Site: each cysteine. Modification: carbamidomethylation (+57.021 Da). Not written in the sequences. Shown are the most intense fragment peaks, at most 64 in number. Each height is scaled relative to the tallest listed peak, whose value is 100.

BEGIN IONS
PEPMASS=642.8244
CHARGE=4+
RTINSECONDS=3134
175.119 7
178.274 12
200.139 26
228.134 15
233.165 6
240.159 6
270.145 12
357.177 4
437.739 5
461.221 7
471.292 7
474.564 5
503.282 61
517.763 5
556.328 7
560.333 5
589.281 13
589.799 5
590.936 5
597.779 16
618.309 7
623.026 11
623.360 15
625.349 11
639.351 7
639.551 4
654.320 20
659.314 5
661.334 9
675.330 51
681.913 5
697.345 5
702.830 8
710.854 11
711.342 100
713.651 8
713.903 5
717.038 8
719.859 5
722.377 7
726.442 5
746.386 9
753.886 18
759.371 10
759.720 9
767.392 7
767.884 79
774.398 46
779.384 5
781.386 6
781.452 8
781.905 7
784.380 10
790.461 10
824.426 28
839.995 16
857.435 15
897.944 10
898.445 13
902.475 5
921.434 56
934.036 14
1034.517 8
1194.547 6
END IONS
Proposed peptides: {"NLEN[Deamidated]GSHLRGDINILM[Oxidation]VGDPSTAK": "highly likely"}
PTMs: deamidation on N4 and oxidation on M16
Elemental formula: C107H178N32O39S
Calculated mass: 2567.2650 Da
Precursor error: +1.4 ppm
Explained intensity: 65%
Backbone bonds with an ion: 12 of 23
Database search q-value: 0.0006
Ion assignments: 200.139: a2, 228.134: b2, 357.177: b3, 461.221: y9^2, 474.564: b13^3, 503.282: y5, 517.763: y10^2, 597.779: b11^2, 618.309: y6, 654.320: b12^2, 675.330: y7, 702.830: b13-NH3^2, 711.342: b13^2, 759.371: b14-NH3^2, 767.884: b14^2, 774.398: y8, 784.380: b22^3, 824.426: b15^2, 857.435: y9-CH4SO, 897.944: b16^2, 898.445: b16^2+i, 921.434: y9, 1034.517: y10, 1194.547: b11

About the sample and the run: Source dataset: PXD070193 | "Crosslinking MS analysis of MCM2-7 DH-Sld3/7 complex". Origin (species): Saccharomyces cerevisiae. Recorded for this sample: run type: fraction series; material: purified MCM2-7 double hexamer-Sld3/Sld7 protein complex; treatment: BS3 crosslinking; dose: 5 mM BS3; extract: tryptic peptides, size exclusion enriched crosslinked peptides; fraction: SEC fraction 8. Proteins were cut into peptides with trypsin. Source instrument: Orbitrap Fusion Lumos.